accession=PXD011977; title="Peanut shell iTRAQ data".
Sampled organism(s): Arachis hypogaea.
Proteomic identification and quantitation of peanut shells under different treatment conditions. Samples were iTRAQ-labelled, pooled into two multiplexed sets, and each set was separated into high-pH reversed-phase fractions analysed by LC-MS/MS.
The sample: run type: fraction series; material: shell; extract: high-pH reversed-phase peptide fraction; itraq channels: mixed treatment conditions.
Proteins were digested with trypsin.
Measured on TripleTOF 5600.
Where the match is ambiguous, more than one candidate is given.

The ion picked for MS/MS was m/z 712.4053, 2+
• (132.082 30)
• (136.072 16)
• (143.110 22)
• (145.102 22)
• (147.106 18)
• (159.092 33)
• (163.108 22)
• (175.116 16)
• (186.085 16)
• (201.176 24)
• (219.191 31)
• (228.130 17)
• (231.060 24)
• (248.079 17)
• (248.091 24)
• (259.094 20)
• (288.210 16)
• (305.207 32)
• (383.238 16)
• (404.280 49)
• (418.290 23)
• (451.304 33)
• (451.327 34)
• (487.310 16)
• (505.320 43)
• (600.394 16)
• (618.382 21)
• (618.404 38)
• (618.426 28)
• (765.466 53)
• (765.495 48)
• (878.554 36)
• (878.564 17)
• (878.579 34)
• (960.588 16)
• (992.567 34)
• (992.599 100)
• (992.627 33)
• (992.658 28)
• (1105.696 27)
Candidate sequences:
  [iTRAQ8plex]-VTLFLNLAND (99%)
Modified residues: an iTRAQ 8-plex tag on the N-terminus
Elemental formula: C58[13C]7H106N15[15N]O19
Bonds covered: 8 of 9
Peptide ends: one end was not made by the enzyme
Fragment annotation: y2-NH3 at 231.060, y2 at 248.091, b1 at 404.280, b2-H2O at 487.310, b2 at 505.320, b3-H2O at 600.394, b3 at 618.404, b4 at 765.495, b5 at 878.564, b6 at 992.599, b7 at 1105.696